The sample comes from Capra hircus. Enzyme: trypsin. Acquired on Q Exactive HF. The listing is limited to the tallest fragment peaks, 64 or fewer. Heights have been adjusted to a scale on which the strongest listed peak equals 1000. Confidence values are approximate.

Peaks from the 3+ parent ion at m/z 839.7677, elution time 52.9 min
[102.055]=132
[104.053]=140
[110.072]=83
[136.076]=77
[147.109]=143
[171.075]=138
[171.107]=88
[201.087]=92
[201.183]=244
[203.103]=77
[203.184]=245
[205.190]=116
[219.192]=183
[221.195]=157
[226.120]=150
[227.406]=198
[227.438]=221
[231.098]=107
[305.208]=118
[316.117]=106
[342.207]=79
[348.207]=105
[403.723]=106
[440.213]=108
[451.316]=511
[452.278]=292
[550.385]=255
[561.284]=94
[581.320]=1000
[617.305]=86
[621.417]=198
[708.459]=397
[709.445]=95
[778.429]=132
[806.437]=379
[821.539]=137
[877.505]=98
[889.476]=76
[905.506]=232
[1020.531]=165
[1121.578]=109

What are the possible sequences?
(itraq8)-FEPQVDTEAEDMISAVK(itraq8)
Match confidence: 0.99

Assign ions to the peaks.
b2	581.320
y1	451.316
y4	708.459
b4	806.437
b1	452.278
y2	550.385
b5	905.506
y3	621.417
b6	1020.531
int. PQ	226.120
imm M	104.053
y5	821.539
imm E	102.055
b7	1121.578
int. PQVD	440.213
int. TE	231.098
a5	877.505
int. EA	201.087
int. TE-CO	203.103